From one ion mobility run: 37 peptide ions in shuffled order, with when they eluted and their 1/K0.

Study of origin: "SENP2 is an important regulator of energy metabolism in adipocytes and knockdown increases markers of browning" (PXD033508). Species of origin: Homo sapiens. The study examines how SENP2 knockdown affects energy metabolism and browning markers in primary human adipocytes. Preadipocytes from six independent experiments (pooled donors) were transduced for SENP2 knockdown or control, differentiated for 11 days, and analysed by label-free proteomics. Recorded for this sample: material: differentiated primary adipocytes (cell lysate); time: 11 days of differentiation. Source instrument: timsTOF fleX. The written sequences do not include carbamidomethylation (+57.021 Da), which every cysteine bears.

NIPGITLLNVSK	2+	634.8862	50.7	0.917
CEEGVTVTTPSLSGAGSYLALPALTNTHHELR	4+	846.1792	54.1	1.024
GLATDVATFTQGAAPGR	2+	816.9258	43.1	1.003
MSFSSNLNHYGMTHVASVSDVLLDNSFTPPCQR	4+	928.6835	60.3	0.886
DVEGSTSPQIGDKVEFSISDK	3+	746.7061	34.8	0.891
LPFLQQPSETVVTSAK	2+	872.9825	43.0	1.110
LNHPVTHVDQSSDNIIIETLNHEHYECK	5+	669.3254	38.1	0.886
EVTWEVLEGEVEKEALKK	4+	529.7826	59.5	0.772
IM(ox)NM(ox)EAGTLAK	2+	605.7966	5.7	0.890
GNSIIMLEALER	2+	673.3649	55.9	0.949
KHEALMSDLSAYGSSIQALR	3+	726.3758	46.6	0.953
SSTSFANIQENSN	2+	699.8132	19.1	0.940
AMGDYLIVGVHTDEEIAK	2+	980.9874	45.0	1.225
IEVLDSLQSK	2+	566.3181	30.8	0.864
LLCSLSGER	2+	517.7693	15.0	0.831
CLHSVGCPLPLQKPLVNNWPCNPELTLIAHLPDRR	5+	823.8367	59.3	1.001
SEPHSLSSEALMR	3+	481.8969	16.0	0.753
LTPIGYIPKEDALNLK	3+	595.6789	44.1	0.912
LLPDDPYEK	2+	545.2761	20.7	0.851
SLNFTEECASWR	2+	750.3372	38.4	0.976
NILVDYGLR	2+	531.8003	41.4	0.840
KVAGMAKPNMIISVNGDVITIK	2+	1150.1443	44.8	1.244
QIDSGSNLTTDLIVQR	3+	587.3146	39.1	0.846
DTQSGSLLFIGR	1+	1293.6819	45.6	1.543
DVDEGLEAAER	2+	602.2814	14.9	0.880
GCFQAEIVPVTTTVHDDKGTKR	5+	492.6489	22.6	0.750
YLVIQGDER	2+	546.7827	18.3	0.869
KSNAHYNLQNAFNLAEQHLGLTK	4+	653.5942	52.1	0.891
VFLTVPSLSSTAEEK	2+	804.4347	46.6	1.054
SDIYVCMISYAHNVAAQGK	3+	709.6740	57.7	0.908
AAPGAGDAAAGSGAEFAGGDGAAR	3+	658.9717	13.7	0.908
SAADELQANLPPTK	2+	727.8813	24.8	0.961
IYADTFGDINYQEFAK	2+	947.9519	53.2	1.131
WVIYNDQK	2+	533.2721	25.1	0.884
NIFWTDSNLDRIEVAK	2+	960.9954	49.9	1.166
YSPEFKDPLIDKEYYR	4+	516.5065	35.0	0.818
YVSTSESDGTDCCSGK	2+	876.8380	5.0	0.991